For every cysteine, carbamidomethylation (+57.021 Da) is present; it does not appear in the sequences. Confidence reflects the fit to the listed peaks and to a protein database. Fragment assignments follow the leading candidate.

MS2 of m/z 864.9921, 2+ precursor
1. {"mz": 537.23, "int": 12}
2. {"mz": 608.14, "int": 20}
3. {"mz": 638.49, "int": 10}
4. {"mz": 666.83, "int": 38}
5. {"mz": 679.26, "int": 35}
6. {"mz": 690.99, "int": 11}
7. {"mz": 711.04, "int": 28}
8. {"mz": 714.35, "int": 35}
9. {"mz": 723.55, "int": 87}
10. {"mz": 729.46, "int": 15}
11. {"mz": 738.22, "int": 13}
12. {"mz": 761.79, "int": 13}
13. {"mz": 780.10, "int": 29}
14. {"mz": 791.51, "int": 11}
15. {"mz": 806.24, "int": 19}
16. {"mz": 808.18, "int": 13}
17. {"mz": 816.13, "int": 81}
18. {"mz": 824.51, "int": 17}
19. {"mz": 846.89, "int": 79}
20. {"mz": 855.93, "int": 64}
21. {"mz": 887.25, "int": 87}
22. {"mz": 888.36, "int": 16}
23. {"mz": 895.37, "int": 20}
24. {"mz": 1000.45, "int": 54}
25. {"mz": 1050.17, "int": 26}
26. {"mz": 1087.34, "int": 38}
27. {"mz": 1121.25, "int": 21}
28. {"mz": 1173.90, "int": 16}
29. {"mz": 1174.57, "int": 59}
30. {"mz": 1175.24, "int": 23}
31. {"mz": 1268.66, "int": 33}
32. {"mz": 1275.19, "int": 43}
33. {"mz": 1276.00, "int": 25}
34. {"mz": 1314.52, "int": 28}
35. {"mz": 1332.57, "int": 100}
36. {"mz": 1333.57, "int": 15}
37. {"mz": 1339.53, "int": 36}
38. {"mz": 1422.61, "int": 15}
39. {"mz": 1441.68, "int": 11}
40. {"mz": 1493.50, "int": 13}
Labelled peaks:
m/z 608.14: y_6
m/z 679.26: y_7
m/z 816.13: y_8
m/z 887.25: y_9
m/z 1000.45: y_10
m/z 1087.34: y_11
m/z 1174.57: y_12
m/z 1275.19: y_13
m/z 638.49: y_13 2+
m/z 1332.57: y_14
m/z 666.83: y_14 2+
m/z 723.55: y_15 2+
m/z 780.10: y_16 2+
m/z 808.18: y_17 2+
m/z 729.46: b_8
m/z 1050.17: b_11
m/z 1121.25: b_12
m/z 1268.66: b_13
m/z 1339.53: b_14
m/z 1314.52: y_14-H2O
m/z 537.23: b_6-H2O
m/z 711.04: b_8-H2O
m/z 895.37: b_10-H2O
m/z 1422.61: b_15-H2O
m/z 1493.50: b_16-H2O
m/z 855.93: p-H2O 2+
m/z 888.36: y_9 13C
m/z 1276.00: y_13 13C
m/z 1333.57: y_14 13C
ID: LGIIGTSSIAHAFATAAK (0.99)
Mods: none | Molecular formula: C78H129N21O23 | Monoisotopic mass: 1727.9570 Da | Explained intensity: 81% | Bond coverage: 14 of 17 | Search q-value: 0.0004 | Protein match: Putative dehydrogenase (C8U37_11045, A0A2T5IJY0) | Protein positions: 4-21 | Residues whose order the peaks leave open: T15-K18

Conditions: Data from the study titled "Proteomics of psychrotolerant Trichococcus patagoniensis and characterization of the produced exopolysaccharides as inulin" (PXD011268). Sample species: Trichococcus patagoniensis. Cells lysed by French press; 40 µg protein run briefly on SDS gel, Coomassie stained, reduced and carbamidomethylated, cut into 4 slices, in-gel trypsin digestion; nanoLC–LTQ-Orbitrap XL MS/MS. The sample: strain: DSM 18806T; material: cells; treatment: growth at 30 °C; extract: French press lysate, in-gel tryptic digest; fraction: gel slice c. Digested with trypsin. Precursor fragmentation: CID. The fragment scans are low resolution (about ±0.5 m/z).